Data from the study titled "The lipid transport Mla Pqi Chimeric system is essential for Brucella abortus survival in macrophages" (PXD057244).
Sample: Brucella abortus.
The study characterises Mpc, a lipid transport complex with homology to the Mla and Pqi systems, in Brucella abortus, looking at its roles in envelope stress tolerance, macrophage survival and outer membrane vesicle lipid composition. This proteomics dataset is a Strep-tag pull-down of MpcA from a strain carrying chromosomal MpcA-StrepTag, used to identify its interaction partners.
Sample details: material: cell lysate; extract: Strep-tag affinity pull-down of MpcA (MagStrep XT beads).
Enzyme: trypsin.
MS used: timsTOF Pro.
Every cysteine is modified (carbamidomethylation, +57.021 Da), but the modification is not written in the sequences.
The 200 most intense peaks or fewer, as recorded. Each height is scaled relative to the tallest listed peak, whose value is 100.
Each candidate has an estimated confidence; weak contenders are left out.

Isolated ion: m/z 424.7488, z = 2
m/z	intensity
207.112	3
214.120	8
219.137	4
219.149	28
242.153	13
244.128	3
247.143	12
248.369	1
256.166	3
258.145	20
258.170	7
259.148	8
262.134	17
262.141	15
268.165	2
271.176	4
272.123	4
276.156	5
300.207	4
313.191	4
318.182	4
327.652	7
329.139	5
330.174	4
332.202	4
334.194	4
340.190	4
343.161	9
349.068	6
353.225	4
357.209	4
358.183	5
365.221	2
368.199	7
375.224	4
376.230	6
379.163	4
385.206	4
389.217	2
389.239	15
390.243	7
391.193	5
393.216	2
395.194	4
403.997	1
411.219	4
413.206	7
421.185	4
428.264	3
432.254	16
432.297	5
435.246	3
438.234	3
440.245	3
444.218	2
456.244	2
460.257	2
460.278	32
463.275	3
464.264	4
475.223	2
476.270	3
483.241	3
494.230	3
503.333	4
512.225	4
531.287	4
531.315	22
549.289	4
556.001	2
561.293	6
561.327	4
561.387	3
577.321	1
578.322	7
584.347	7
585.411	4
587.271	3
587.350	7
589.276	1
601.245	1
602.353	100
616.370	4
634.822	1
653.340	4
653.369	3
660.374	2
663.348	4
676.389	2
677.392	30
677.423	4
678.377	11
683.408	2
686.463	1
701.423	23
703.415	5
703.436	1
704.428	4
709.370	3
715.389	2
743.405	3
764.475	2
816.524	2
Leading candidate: FVAAAIEK (confidence 99%)
Mods: none; Elemental formula: C40H65N9O11; Theoretical neutral mass: 847.4804 Da; Precursor error: +3.2 ppm; Intensity explained: 46%; Backbone bonds with an ion: 6 of 7; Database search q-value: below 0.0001; Observed mass: 847.483 Da; Stretches of unproven order: E7-K8
Peaks accounted for: {"214.120": "int AAA", "219.149": "a2+", "242.153": "int VAA", "247.143": "b2+", "256.166": "int AAI", "258.145": "y2-H2O+", "259.148": "y2-H2O+ 13C", "276.156": "y2+", "318.182": "b3+", "385.206": "int AAIE", "389.217": "b4+", "389.239": "y3+", "390.243": "y3+ 13C", "460.257": "b5+", "460.278": "y4+", "531.315": "y5+", "584.347": "y6-H2O+", "602.353": "y6+", "683.408": "y7-H2O+", "701.423": "y7+"}
Apparently also in the isolation window: GIVTTLDK [z=2] - y2+ 262.141, y3+ 375.224, y4+ 476.270, y5+ 577.321, y6+ 676.389